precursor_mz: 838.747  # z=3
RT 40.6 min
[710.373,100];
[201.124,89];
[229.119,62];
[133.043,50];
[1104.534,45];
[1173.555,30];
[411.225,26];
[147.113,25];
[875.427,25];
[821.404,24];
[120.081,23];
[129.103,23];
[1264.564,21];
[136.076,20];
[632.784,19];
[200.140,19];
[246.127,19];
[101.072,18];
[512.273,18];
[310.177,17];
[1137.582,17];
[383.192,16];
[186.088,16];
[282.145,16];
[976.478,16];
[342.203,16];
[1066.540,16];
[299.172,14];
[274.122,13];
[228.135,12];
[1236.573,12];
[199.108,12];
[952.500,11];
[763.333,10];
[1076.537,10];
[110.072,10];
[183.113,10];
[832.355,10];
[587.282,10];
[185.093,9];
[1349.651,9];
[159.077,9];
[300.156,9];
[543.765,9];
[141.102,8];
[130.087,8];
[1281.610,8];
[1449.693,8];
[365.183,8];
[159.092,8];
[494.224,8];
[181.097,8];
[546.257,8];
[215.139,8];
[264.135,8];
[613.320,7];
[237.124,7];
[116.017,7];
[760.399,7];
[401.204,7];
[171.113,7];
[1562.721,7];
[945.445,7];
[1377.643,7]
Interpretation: DLLFRDDTQC(cam)LANLQPTTTYK via the M+1 peak
P(correct): 90%
Mods: carbamidomethylation on C10; Molecular formula: C109H173N29O37S; Explained intensity: 78%; Measured neutral mass: 2513.219 Da (M+1 peak)
Explained peaks: 101.072: imm(Q), 120.081: imm(F), 129.103: y(1)-H2O, 130.087: y(1)-NH3, 133.043: imm(C(cam)), 136.076: imm(Y), 147.113: y(1), 171.113: int. PT-CO, 181.097: int. PT-H2O, 186.088: int. AN, 199.108: int. PT, 200.140: int. NL-CO, 201.124: a(2), 228.135: int. NL, 229.119: b(2), 246.127: int. C(cam)L-CO, 274.122: int. C(cam)L, 282.145: int. PTT-H2O, 299.172: int. LAN, 300.156: int. PTT, 310.177: y(2), 342.203: b(3), 401.204: int. PTTT, 411.225: y(3), 512.273: y(4), 543.765: b(9)-H2O^2+, 613.320: y(5), 632.784: b(10)^2+, 710.373: y(6), 760.399: b(6), 821.404: y(7)-NH3, 875.427: b(7), 976.478: b(8), 1076.537: a(9), 1104.534: b(9), 1236.573: a(10), 1264.564: b(10), 1349.651: a(11), 1377.643: b(11), 1562.721: b(13)

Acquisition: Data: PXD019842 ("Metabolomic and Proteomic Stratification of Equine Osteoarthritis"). The sample material stems from Equus caballus. Experimental condition: material: synovial fluid; extract: native (no depletion). Protein cleavage by trypsin. For these measurements the instrument was Q Exactive.